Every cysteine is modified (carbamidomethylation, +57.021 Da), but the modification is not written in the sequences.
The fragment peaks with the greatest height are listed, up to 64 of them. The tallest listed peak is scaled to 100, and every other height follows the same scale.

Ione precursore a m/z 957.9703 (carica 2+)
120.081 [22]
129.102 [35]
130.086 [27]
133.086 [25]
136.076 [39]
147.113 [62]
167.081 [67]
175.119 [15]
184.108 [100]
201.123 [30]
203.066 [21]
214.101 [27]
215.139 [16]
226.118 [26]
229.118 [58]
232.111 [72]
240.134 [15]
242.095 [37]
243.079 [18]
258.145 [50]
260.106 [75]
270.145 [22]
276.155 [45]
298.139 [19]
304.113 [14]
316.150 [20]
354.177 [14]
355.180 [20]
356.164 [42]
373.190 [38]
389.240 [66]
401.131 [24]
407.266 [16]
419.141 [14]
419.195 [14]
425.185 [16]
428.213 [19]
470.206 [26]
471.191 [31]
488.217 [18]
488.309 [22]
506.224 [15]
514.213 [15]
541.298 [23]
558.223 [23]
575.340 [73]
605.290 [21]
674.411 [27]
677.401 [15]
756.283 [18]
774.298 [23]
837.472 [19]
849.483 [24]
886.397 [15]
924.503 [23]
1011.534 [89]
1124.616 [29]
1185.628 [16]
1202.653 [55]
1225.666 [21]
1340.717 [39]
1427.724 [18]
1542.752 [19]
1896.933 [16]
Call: QMLDSDTISSYVSVIEK
Match confidence: 99%
Mods: none
Formula: C82H135N19O31S
Explained intensity: 66%
Bond coverage: 14 of 16
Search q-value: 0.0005
From protein: Proteasome subunit alpha type (LOC118273101, A0A2H1WH41)
Organism: Spodoptera frugiperda
Residues the ladder does not order: Q1-M2, S5-D6
Peak identities:
mz,ion
129.10,y1-H2O
130.09,y1-NH3
136.08,immonium Y
147.11,y1
201.12,int IS
203.07,int DS
215.14,int TI
229.12,int LD
232.11,a2
242.10,b2-H2O
243.08,b2-NH3
258.15,y2-H2O
260.11,b2
276.16,y2
298.14,int LDS-H2O
304.11,int SDT
316.15,int LDS
355.18,b3-H2O
356.16,b3-NH3
373.19,b3
389.24,y3
419.14,int DSDT
470.21,b4-H2O
471.19,b4-NH3
488.22,b4
488.31,y4
558.22,b5-NH3
575.34,y5
674.41,y6
774.30,b7-NH3
837.47,y7
886.40,b8-H2O
924.50,y8
1011.53,y9
1124.62,y10
1225.67,y11
1427.72,y13
1542.75,y14

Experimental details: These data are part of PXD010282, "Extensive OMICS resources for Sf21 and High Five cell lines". The study covers Spodoptera frugiperda and Trichoplusia ni. Recorded for this sample: strain: Sf21; material: cells; extract: tryptic peptides, high pH reversed-phase prefractionated; method: MaxQuant Andromeda peak list, HCD FTMS. The proteins were cleaved with trypsin. Fragments with a clear isotope pattern were recalculated as singly charged ions.